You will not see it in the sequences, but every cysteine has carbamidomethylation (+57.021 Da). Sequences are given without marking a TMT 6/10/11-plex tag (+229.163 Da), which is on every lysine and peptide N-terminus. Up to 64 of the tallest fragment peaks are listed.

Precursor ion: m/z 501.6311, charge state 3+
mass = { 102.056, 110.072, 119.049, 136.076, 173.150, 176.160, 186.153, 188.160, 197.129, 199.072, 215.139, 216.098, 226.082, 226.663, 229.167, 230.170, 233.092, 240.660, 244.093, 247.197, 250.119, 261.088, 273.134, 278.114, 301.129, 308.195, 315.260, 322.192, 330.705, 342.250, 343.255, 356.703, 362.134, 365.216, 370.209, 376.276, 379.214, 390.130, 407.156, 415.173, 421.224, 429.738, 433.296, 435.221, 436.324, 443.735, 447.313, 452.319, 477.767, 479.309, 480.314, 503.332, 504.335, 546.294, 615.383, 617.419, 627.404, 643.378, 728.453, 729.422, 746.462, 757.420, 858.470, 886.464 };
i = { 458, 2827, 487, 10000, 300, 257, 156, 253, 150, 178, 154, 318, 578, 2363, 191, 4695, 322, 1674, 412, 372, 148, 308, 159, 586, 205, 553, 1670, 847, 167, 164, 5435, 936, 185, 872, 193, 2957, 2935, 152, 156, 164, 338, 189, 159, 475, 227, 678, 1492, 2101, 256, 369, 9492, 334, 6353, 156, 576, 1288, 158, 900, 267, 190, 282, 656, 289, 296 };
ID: LHYNELGAK
How sure: 99%
Molecular formula: C63[13C]8H113N15[15N]2O18
Bonds covered: 8 of 8
Measured neutral mass: 1501.871 Da
Order not fixed by the main ion series: none
Assignments: 136.076 = immonium Y, 480.314 = b2+, 504.335 = y3+, 343.255 = b1+, 230.170 = tag ion, 376.276 = y1+, 379.214 = b4++, 110.072 = immonium H, 452.319 = a2+, 240.660 = b2++, 315.260 = a1+, 447.313 = y2+, 617.419 = y4+, 643.378 = b3+, 322.192 = b3++, 443.735 = b5++, 757.420 = b4+, 278.114 = internal YN, 226.082 = internal NE-H2O, 615.383 = a3+, 435.221 = b5-NH3++, 102.056 = immonium E, 244.093 = internal NE, 216.098 = internal NE-CO, 886.464 = b5+, 858.470 = a5+, 746.462 = y5+, 728.453 = y5-H2O+, 301.129 = internal HY, 370.209 = b4-H2O++, 729.422 = a4+, 415.173 = internal HYN, 273.134 = internal HY-CO, 407.156 = internal YNE, 250.119 = internal YN-CO

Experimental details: Organism(s): Mus musculus. Recorded for this sample: material: skeletal muscle. Proteins were digested with trypsin. Note that the instrument was Q Exactive HF.